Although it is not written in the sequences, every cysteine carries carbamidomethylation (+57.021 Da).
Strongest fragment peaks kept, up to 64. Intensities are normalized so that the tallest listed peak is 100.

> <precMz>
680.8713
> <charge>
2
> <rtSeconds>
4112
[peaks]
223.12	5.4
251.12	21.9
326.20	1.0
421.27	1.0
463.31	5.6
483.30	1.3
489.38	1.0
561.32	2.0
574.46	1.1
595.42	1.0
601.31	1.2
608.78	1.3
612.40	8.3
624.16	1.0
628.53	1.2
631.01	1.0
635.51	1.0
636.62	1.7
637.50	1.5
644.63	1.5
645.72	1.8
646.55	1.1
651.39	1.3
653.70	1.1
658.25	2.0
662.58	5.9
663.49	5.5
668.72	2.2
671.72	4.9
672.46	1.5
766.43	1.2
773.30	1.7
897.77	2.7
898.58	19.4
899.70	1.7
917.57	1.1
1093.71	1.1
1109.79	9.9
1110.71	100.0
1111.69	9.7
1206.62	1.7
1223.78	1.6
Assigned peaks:
898.58 y7
1110.71 y9
612.40 y10++
251.12 b2
463.31 b4
223.12 a2
899.70 y7 M+1
1111.69 y9 M+1
What it could be: {"HLPDPIYEQIK[Label:13C(6)15N(2)]": "firm"}
Modifications: a heavy SILAC label on K11; Molecular formula: C57[13C]6H97N13[15N]2O18; Calculated mass: 1359.7278 Da; Precursor error: +0.2 ppm; Cleavages seen: 3 of 10; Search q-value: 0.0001; Protein match: Serine acetyltransferase (cysE, P67764); Organism: Staphylococcus aureus; Measured neutral mass: 1359.728 Da; Residues whose order the peaks leave open: P3-D4, P5-K11

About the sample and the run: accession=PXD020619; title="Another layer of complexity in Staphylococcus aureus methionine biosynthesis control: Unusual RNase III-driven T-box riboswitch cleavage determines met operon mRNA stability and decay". In terms of species, the sample is from Staphylococcus aureus subsp. aureus str. Newman. Proteolytic enzyme: trypsin. The technique used to fragment the peptides was CID. Fragment m/z values are accurate only to about 0.5.